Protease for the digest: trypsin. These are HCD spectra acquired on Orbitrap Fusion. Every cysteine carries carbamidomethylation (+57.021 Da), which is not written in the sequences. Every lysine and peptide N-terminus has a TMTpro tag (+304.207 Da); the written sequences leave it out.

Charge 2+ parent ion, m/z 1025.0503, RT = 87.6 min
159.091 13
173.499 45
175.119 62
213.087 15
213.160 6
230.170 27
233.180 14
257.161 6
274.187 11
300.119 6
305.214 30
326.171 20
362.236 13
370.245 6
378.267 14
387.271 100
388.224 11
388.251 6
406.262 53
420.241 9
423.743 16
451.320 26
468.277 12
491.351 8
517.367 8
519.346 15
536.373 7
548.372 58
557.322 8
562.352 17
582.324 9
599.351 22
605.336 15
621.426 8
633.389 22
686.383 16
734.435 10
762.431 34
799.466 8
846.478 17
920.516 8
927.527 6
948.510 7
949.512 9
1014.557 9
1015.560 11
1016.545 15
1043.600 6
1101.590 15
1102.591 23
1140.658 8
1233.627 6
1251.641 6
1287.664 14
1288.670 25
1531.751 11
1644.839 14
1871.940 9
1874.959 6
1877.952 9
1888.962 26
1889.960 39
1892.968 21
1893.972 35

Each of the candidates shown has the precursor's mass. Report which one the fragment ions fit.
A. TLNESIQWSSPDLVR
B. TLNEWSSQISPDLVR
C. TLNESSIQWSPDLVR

TLNEWSSQISPDLVR, candidate B. Counting the matched b and y ions gives 11 for A, 15 for B and 11 for C.

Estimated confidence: almost certain
Annotated peaks: 387.271 -> y3, 175.119 -> y1, 406.262 -> b1, 762.431 -> b4, 305.214 -> intact tag, 599.351 -> y5, 633.389 -> b3, 326.171 -> int(PDL), 686.383 -> y6, 1016.545 -> precursor-NH3++, 1101.590 -> y10, 213.087 -> int(PD), 519.346 -> b2, 1287.664 -> y11, 378.267 -> a1, 159.091 -> imm(W), 1015.560 -> y9 isotope, 274.187 -> y2, 734.435 -> a4, 1014.557 -> y9, 582.324 -> y5-NH3, 949.512 -> b5 isotope, 920.516 -> a5, 799.466 -> y7, 491.351 -> a2, 948.510 -> b5, 370.245 -> y3-NH3, 213.160 -> int(LV), 257.161 -> y2-NH3, 927.527 -> y8, 300.119 -> int(SPD)